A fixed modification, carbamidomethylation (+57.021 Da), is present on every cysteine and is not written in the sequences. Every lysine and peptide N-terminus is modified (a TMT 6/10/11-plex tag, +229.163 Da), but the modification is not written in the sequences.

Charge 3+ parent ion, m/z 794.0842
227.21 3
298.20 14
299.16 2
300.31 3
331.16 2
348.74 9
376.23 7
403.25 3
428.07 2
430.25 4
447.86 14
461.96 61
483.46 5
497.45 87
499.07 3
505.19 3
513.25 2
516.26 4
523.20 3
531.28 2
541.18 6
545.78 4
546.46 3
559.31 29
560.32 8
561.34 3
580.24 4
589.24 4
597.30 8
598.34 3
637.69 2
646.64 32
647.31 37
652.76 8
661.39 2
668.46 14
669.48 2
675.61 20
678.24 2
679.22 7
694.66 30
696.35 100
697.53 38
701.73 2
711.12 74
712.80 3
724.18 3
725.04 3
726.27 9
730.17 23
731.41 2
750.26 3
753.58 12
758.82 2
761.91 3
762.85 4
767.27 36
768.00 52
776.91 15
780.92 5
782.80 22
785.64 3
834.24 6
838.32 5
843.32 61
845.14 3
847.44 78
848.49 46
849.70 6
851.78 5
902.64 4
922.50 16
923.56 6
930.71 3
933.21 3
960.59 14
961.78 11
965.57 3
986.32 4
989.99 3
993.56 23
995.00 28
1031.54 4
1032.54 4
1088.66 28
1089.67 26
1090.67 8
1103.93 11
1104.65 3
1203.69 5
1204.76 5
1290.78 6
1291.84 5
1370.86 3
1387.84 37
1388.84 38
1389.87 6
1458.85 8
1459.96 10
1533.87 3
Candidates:
1. TVEHPEAPSDGALPAYLLDR, almost certain, 99%
Molecular formula: C103[13C]4H167N26[15N]O34
Calculated monoisotopic mass: 2379.2273 Da
Intensity explained: 69%
Source protein: Ribosome biogenesis protein NSA2 (PAPYR_5619, A0ABQ8UME6)
Protein's organism: Paratrimastix pyriformis
Observed mass: 2379.231 Da
Ions assigned:
- 331.16: b1
- 348.74: b4^2
- 403.25: y3
- 430.25: b2
- 461.96: b6^2
- 497.45: b7^2
- 531.28: a3
- 545.78: b8^2
- 559.31: b3
- 560.32: b3 isotope
- 647.31: b10^2
- 661.39: y5-H2O
- 668.46: a4
- 675.61: b11^2
- 694.66: y13^2
- 696.35: b4
- 697.53: b4 isotope
- 711.12: b12^2
- 730.17: y14^2
- 767.27: b13^2
- 843.32: y16^2
- 847.44: y7
- 848.49: y7 isotope
- 922.50: b6
- 923.56: b6 isotope
- 960.59: y8
- 965.57: a7
- 993.56: b7
- 1031.54: y9
- 1088.66: y10
- 1103.93: b19^2
- 1203.69: y11
- 1204.76: y11 isotope
- 1290.78: y12
- 1291.84: y12 isotope
- 1387.84: y13
- 1388.84: y13 isotope
- 1458.85: y14
- 1533.87: b13

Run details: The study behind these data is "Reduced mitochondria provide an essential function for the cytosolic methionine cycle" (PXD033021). The analysed material came from Paratrimastix pyriformis. Experimental condition: material: cells; tmt channels: differential centrifugation subcellular fractions (LOPIT). The digesting enzyme was trypsin. Run on Orbitrap Fusion, fragmented with CID. Fragments were measured at unit resolution, so match them within 0.5 m/z.